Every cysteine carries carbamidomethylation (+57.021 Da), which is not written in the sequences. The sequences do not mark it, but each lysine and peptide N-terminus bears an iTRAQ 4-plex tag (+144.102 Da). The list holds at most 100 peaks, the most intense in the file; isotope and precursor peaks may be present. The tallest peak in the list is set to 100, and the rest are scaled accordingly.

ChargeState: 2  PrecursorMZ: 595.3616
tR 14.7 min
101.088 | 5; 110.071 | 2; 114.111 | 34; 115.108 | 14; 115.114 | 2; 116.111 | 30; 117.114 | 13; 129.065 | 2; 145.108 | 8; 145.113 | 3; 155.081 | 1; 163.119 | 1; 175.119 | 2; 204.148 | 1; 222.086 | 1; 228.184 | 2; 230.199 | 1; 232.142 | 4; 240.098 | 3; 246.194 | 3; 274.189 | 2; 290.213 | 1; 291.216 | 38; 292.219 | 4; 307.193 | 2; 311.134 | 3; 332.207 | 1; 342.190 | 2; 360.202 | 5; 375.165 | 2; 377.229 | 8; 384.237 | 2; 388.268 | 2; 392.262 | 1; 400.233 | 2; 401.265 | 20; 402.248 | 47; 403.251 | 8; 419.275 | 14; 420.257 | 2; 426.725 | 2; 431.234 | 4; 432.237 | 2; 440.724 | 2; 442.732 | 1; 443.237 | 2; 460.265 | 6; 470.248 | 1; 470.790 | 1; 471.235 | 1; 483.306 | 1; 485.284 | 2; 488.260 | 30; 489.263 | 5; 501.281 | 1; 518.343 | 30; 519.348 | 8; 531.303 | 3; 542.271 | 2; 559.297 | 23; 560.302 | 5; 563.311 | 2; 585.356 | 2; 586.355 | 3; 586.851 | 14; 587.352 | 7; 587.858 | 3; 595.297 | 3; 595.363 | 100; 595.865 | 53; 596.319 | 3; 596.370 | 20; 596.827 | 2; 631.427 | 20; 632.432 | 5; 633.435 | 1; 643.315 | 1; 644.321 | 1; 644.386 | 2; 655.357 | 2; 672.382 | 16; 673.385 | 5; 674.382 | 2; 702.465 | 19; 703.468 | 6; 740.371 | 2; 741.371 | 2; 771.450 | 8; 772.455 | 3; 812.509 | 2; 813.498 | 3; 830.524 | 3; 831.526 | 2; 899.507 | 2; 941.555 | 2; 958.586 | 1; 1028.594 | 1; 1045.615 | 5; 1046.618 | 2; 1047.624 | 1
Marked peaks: 291.216: y1, 419.275: y2, 518.343: y3, 631.427: y4, 702.465: y5, 830.524: y6, 958.586: y7, 232.142: b1, 360.202: b2, 488.260: b3, 559.297: b4, 672.382: b5, 771.450: b6, 899.507: b7, 274.189: y1-NH3, 401.265: y2-H2O, 402.248: y2-NH3, 813.498: y6-NH3, 941.555: y7-NH3, 342.190: b2-H2O, 470.248: b3-H2O, 471.235: b3-NH3, 542.271: b4-NH3, 655.357: b5-NH3, 204.148: a1, 332.207: a2, 460.265: a3, 531.303: a4, 644.386: a5, 586.355: p-H2O++, 586.851: p-NH3++, 595.363: p++, 145.108: intact tag, 114.111: reporter ion, 115.108: reporter ion, 115.114: reporter ion, 116.111: reporter ion, 117.114: reporter ion, 292.219: y1 M+1, 403.251: y2-NH3 M+1, 489.263: b3 M+1, 519.348: y3 M+1, 560.302: b4 M+1, 587.352: p-NH3++ M+1, 587.858: p-NH3++ M+2, 595.865: p++ M+1, 596.370: p++ M+2, 632.432: y4 M+1, 633.435: y4 M+2, 673.385: b5 M+1, 674.382: b5 M+2, 703.468: y5 M+1, 772.455: b6 M+1, 831.526: y6 M+1
Possible sequences:
- SQQALVQK	very strong
Modified residues: only the fixed ones
Chemical formula: C46[13C]6H92N14[15N]2O15
Calculated mass: 1188.7070 Da
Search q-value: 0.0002
From protein: ATP synthase peripheral stalk subunit b, mitochondrial (ATP5PB, P24539)
Protein positions: 155-162
Organism: Homo sapiens
Order not shown by the fragments: none

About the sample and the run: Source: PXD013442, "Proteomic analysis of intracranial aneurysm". Derived from Homo sapiens. Sample conditions: material: brain vessel tissue; groups in itraq mix: control and three intracranial aneurysm subgroups (pooled). Digested with trypsin. The measurements used LTQ Orbitrap as the mass spectrometer and HCD for fragmentation.